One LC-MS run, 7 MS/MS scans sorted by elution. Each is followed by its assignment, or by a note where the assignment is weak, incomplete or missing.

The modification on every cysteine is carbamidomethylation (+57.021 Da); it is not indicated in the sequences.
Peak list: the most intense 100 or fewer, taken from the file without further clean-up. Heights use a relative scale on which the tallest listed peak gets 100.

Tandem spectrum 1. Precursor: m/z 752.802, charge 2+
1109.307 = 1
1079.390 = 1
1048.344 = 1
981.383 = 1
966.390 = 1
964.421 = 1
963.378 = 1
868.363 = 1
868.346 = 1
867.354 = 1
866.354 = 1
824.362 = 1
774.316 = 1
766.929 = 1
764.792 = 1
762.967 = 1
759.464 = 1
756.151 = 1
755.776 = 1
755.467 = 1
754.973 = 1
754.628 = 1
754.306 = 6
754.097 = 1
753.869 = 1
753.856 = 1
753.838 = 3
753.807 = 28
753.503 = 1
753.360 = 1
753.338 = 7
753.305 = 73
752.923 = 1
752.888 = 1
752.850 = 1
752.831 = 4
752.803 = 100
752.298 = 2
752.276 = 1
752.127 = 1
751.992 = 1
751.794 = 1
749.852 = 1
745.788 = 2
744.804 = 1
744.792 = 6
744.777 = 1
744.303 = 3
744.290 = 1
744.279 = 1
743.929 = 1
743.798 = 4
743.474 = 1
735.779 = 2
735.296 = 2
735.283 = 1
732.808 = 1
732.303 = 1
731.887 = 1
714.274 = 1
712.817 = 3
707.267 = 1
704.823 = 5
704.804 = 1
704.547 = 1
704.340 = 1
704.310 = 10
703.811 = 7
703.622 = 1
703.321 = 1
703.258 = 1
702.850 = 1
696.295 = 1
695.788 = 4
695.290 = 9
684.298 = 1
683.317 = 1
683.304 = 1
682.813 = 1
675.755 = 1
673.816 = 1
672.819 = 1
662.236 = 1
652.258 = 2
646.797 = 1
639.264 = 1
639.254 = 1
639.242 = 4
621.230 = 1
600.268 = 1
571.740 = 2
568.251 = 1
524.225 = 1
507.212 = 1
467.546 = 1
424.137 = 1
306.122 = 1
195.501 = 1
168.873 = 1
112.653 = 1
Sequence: DRHDDY(ph)YRER
ID confidence: uncertain
Other possibilities: DRHDDYY(ph)RER (outside chance)
Matched peaks (top candidate): 524.225: b4; 621.230: b5-18; 639.254: b5; 695.290: y9^2; 695.788: y9^2+i; 696.295: y9^2+2i; 703.811: parent-98^2; 704.310: parent-98^2+i; 743.798: parent-18^2; 744.290: parent-17^2; 752.803: parent^2; 866.354: y5; 867.354: y5+i; 868.363: y5+2i; 963.378: y6-18; 981.383: y6; 1079.390: y7-17

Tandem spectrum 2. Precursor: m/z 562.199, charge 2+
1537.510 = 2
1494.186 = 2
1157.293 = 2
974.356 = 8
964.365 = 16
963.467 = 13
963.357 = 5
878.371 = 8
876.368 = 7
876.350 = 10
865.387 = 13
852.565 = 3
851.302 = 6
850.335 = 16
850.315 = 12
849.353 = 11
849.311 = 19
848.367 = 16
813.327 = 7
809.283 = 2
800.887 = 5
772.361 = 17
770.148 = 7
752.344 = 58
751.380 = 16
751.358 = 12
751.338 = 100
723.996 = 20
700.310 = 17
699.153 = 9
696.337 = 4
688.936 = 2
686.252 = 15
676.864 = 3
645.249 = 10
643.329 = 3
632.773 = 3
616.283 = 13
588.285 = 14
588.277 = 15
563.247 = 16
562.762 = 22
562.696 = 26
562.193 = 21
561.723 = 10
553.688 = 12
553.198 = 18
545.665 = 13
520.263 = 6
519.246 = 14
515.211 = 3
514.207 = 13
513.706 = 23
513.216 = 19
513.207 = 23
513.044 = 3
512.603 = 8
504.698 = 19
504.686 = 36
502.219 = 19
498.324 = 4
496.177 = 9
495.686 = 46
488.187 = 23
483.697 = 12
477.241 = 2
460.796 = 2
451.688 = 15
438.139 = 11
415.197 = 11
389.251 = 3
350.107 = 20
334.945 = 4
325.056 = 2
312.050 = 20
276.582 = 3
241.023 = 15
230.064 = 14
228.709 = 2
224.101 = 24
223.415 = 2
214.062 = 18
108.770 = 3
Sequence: CNYS(ph)QSER
ID confidence: probable
Other possibilities: none
Matched peaks: 438.139: b3; 502.219: y4-17; 513.207: parent-98^2; 513.706: parent-98^2+i; 514.207: parent-98^2+2i; 519.246: y4; 553.198: parent-18^2; 553.688: parent-17^2; 562.193: parent^2; 562.696: parent^2+i; 588.277: y5-98; 686.252: y5; 751.338: y6-98; 752.344: y6-98+i; 849.311: y6; 850.315: y6+i; 851.302: b7-98; 865.387: y7-98; 963.357: y7

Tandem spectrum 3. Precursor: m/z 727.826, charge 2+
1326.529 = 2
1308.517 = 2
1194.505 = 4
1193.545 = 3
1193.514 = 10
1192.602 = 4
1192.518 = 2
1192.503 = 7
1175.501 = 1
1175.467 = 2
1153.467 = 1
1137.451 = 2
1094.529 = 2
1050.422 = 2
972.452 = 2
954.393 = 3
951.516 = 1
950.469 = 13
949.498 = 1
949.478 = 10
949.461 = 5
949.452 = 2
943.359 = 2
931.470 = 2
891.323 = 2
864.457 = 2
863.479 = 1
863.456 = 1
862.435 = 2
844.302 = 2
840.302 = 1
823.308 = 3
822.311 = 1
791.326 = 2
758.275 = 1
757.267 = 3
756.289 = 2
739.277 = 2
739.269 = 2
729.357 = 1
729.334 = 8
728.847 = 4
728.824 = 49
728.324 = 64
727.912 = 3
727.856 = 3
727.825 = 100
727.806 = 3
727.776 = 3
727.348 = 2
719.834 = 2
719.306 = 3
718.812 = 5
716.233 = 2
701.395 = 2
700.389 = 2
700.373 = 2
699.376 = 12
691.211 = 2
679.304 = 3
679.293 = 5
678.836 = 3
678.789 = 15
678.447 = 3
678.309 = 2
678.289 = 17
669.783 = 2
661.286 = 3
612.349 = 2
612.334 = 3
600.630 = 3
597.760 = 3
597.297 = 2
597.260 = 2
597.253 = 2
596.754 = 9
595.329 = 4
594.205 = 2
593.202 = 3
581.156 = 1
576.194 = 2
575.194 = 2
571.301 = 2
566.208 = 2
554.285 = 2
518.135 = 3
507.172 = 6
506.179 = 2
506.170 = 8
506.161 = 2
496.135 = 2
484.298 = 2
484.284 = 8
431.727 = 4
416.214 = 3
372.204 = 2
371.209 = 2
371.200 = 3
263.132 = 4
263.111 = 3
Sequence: VYY(ph)SYSQISHK
ID confidence: secure
Other possibilities: none
Matched peaks: 371.200: y3; 416.214: int(SQIS); 431.727: y7^2; 484.284: y4; 506.170: b3; 575.194: b4-18; 593.202: b4; 594.205: b4+i; 595.329: y5-17; 596.754: y9^2; 597.253: y9^2+i; 597.260: y9^2+i; 597.760: y9^2+2i; 612.349: y5; 669.783: y10-17^2; 678.289: y10^2; 678.789: y10^2+i; 678.836: parent-98^2; 679.293: y10^2+2i; 699.376: y6; 700.373: y6+i; 718.812: parent-18^2; 727.825: parent^2; 728.324: parent^2+i; 728.824: parent^2+2i; 862.435: y7; 931.470: y8-18; 949.478: y8; 1153.467: b9-18; 1175.467: y9-17; 1192.503: y9; 1193.514: y9+i; 1308.517: b10

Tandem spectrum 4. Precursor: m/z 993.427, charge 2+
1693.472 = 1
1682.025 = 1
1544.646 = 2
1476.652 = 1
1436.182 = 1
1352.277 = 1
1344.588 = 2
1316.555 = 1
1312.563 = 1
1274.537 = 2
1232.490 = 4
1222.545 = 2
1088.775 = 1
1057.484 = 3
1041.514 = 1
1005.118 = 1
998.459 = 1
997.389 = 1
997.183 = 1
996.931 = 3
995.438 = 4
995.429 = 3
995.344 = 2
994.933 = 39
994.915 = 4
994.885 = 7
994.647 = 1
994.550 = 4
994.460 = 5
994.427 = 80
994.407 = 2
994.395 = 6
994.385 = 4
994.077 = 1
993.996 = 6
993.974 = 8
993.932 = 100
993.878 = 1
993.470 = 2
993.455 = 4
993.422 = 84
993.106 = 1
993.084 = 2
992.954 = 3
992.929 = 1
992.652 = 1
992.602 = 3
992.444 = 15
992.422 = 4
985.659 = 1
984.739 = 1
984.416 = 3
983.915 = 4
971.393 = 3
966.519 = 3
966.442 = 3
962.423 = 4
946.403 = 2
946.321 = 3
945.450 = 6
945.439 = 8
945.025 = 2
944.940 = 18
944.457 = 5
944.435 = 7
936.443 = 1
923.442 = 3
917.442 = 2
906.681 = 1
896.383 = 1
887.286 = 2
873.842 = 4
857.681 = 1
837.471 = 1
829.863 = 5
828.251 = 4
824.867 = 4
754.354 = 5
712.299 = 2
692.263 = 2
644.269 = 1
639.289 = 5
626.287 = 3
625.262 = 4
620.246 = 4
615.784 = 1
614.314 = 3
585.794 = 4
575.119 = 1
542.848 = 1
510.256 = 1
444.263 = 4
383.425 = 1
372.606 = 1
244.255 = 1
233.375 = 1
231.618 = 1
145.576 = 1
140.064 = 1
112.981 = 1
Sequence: MHIEKDET(ph)PLST(ph)PTAR
ID confidence: favoured
Other possibilities: MHIEKDET(ph)PLS(ph)TPTAR (outside chance); MHIEKDET(ph)PLSTPT(ph)AR (outside chance)
Matched peaks (top candidate): 444.263: y4; 614.314: y6-98; 625.262: y5; 712.299: y6; 754.354: b6; 944.435: parent-98^2; 966.442: b8-98; 993.422: parent^2; 1232.490: y10; 1274.537: b10

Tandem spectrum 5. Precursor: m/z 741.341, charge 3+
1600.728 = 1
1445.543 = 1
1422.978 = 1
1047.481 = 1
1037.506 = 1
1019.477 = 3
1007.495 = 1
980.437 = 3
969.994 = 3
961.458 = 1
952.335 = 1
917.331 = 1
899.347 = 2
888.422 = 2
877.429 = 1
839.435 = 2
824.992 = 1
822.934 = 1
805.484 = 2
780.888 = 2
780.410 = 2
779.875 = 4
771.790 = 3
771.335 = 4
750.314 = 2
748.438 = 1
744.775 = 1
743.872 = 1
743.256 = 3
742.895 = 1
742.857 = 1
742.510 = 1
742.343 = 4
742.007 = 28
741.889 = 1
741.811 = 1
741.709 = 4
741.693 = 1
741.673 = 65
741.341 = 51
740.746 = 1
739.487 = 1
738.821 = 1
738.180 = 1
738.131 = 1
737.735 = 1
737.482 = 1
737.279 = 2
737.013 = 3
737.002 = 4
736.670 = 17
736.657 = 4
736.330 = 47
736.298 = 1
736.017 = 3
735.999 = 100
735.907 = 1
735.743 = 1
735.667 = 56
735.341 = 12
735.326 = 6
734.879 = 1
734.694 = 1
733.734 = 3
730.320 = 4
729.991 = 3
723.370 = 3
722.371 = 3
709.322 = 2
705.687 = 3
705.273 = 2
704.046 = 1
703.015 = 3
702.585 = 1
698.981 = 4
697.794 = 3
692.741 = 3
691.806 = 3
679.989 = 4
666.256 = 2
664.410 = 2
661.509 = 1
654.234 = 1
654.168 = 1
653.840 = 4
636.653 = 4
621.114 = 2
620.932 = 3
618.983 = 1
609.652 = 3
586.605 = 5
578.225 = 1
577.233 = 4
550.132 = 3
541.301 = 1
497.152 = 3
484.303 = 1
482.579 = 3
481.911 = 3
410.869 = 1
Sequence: QGDFESDHSGY(ph)VRPVPVPR
ID confidence: favoured
Other possibilities: QGDFESDHS(ph)GYVRPVPVPR (outside chance)
Matched peaks (top candidate): 577.233: b5; 653.840: y11^2; 664.410: y6; 692.741: b12-18^2; 722.371: y12^2; 735.341: parent-18^3; 735.667: parent-17^3; 735.999: parent-17^3+i; 736.330: parent-17^3+2i; 736.670: parent-17^3+3i; 741.341: parent^3; 741.673: parent^3+i; 779.875: y13^2; 961.458: y16^2; 1047.481: y18^2

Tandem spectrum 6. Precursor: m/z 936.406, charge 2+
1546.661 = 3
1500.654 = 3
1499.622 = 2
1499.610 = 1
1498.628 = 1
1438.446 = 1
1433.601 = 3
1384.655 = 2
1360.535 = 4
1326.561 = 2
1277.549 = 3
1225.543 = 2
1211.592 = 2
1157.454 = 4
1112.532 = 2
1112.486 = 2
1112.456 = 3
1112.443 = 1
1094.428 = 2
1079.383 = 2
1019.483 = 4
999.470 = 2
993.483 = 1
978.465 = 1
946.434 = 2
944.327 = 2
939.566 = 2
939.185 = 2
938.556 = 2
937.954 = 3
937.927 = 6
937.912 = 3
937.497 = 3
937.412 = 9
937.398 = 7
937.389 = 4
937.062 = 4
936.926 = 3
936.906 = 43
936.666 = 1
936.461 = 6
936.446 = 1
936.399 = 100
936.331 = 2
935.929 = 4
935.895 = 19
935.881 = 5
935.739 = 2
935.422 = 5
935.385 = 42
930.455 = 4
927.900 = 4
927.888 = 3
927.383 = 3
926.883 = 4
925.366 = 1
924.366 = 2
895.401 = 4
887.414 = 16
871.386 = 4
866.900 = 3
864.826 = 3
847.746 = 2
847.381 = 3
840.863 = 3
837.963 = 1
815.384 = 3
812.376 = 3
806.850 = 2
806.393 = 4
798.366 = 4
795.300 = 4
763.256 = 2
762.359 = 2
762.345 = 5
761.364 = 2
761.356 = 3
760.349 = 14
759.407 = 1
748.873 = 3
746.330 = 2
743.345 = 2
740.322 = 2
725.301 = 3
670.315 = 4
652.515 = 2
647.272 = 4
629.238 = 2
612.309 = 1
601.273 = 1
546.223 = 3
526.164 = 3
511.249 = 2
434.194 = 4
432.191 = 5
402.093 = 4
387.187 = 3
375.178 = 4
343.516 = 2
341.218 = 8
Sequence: MEIGDTLSTAEESS(ph)PPK
ID confidence: favoured
Other possibilities: MEIGDTLSTAEES(ph)SPPK (outside chance)
Matched peaks (top candidate): 341.218: y3; 387.187: int(IGDT); 546.223: b5; 647.272: b6; 760.349: b7; 761.356: b7+i; 762.359: b7+2i; 847.381: b8; 887.414: parent-98^2; 924.366: y8; 925.366: y8+i; 927.900: parent-17^2; 936.399: parent^2; 1019.483: b10; 1094.428: y10-18; 1112.456: y10; 1225.543: y11; 1277.549: b12; 1326.561: y12; 1433.601: b14-98; 1498.628: y14; 1499.622: y14+i

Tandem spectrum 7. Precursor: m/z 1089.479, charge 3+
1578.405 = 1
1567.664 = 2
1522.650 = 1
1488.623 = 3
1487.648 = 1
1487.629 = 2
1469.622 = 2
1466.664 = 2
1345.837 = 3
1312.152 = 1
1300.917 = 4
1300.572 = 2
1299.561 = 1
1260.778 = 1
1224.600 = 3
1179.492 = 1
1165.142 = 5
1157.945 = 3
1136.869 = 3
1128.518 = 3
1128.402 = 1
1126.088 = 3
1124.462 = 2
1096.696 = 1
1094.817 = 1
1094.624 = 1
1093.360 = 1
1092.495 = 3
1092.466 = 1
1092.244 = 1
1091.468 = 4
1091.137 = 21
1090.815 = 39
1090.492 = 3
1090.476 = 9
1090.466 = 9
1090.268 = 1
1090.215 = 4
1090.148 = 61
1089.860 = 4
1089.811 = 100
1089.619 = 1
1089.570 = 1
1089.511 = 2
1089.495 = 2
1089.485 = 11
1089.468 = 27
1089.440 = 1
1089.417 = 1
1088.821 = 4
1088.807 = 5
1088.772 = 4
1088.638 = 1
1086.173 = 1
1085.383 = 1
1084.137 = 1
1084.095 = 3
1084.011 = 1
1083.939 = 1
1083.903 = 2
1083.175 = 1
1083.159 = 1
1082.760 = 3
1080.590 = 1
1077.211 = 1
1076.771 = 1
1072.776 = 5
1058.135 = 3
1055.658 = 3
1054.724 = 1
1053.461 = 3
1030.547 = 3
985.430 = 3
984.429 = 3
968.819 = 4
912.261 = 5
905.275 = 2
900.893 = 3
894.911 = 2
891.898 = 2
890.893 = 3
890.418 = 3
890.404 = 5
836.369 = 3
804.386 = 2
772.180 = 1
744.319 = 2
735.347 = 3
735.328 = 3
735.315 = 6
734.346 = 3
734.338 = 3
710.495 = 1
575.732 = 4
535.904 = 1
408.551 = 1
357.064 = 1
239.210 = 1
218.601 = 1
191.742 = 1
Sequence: RNSVDTATSS(ph)SLSTPSEPLS(ph)PTSSLGEERN
ID confidence: outside chance
Other possibilities: RNSVDTATS(ph)SSLSTPSEPLS(ph)PTSSLGEERN (outside chance); RNS(ph)VDTATSSSLSTPSEPLS(ph)PTSSLGEERN (outside chance); RNSVDTAT(ph)SSSLSTPSEPLS(ph)PTSSLGEERN (outside chance)
Matched peaks (top candidate): 735.315: b14-18^2; 744.319: b14^2; 804.386: y7; 836.369: b16^2; 890.404: y16^2; 900.893: b17^2; 984.429: y18^2; 1179.492: b22-18^2; 1299.561: b12; 1466.664: y13; 1469.622: b14-18; 1487.629: b14; 1488.623: b14+i; 1567.664: b29^2

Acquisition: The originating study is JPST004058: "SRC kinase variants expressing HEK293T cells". In terms of species, the sample is from Homo sapiens. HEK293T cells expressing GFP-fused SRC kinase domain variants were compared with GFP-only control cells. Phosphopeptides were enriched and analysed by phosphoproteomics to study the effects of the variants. Protease: trypsin.